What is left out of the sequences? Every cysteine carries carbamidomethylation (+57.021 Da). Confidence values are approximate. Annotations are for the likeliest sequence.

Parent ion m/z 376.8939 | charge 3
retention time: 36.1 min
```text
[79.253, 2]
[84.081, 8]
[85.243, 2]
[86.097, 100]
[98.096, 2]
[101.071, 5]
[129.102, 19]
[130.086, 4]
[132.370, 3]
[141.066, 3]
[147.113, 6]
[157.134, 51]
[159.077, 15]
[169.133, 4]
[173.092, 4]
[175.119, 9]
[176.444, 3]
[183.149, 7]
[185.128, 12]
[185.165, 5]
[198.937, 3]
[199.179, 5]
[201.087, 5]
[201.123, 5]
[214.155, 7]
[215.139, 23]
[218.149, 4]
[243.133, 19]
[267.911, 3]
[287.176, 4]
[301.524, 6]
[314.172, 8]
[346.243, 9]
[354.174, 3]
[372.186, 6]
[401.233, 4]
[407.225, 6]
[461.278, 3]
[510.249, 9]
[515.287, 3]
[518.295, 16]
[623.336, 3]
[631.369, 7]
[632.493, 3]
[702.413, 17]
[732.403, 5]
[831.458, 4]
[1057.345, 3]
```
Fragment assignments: 86.10 = imm L/I | 157.13 = a(2) | 215.14 = int LE-CO | 129.10 = y(1)-H2O | 243.13 = int LE | 702.41 = y(7) | 518.30 = y(5) | 185.13 = b(2) | 346.24 = y(3) | 314.17 = int LEA | 84.08 = imm K-NH3 | 631.37 = y(6) | 147.11 = y(1) | 372.19 = int GDKA | 407.23 = y(8)-H2O^2 | 201.09 = int EA | 201.12 = y(2)-NH3 | 831.46 = y(8) | 173.09 = int EA-CO | 130.09 = y(1)-NH3 | 218.15 = y(2) | 461.28 = y(4)
Candidates, best first:
1. ALLEALGDKAK - 99%
Modified residues: none; Calculated monoisotopic mass: 1127.6550 Da; Share of listed intensity explained: 73%; Backbone bonds with an ion: 9 of 10; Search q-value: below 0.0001; From protein: Substrate-binding domain-containing protein (OGH68_29060, A0ABY6IDM4); Protein's organism: Streptomyces peucetius; Precursor neutral mass: 1127.660 Da; Residues the ladder does not order: A1-L2

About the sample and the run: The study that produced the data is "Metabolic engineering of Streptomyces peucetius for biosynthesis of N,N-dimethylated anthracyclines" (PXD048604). Derived from Streptomyces peucetius subsp. caesius. The industrial Streptomyces peucetius strain G001 was engineered with aclarubicin and rhodomycin pathway genes and a dnrS deletion to produce N,N-dimethylated anthracyclines. Label-free quantitative proteomics of the engineered strain MAG304, grown in E1 medium and harvested after 2, 3 or 4 days, was used to check whether the P450 DoxA is abundant enough. Protease used: trypsin. Spectra were acquired by HCD fragmentation; the instrument was Q Exactive HF.